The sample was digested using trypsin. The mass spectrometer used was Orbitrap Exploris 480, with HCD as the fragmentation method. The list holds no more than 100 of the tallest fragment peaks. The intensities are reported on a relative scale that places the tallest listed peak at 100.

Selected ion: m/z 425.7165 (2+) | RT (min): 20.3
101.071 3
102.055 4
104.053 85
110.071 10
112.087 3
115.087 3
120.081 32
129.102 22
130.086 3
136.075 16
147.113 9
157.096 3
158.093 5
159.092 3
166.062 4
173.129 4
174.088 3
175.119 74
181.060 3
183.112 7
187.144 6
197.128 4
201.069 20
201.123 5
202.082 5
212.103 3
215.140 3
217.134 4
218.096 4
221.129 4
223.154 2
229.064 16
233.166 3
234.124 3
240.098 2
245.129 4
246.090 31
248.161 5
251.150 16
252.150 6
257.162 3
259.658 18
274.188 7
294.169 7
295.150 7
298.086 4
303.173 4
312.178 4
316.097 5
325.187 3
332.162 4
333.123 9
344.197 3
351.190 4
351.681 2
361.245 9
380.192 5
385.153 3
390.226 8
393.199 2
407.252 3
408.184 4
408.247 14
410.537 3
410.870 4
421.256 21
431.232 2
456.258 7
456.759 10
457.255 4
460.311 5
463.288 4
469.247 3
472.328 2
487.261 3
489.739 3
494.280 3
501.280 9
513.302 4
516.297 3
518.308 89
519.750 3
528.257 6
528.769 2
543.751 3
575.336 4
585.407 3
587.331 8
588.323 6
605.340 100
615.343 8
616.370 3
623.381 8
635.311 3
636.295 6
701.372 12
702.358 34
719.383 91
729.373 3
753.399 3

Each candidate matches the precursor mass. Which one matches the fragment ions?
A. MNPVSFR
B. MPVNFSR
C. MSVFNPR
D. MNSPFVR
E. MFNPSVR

D - MNSPFVR.

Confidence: 99%
Assignments: 104.053 is Imm-M, 112.087 is Imm-R-NH3, 120.081 is Imm-F, 158.093 is y1-NH3, 174.088 is internal NS-CO, 175.119 is y1, 202.082 is internal NS, 217.134 is internal PF-CO, 218.096 is a2, 229.064 is b2-NH3, 245.129 is internal PF, 246.090 is b2, 257.162 is y2-NH3, 259.658 is y4++, 274.188 is y2, 294.169 is y5-H2O++, 303.173 is y5++, 316.097 is b3-NH3, 332.162 is internal SPF, 333.123 is b3, 344.197 is internal PFV, 351.190 is y6-H2O++, 351.681 is y6-NH3++, 421.256 is y3, 431.232 is internal SPFV, 501.280 is y4-NH3, 518.308 is y4, 587.331 is y5-H2O, 605.340 is y5, 701.372 is y6-H2O, 702.358 is y6-NH3, 719.383 is y6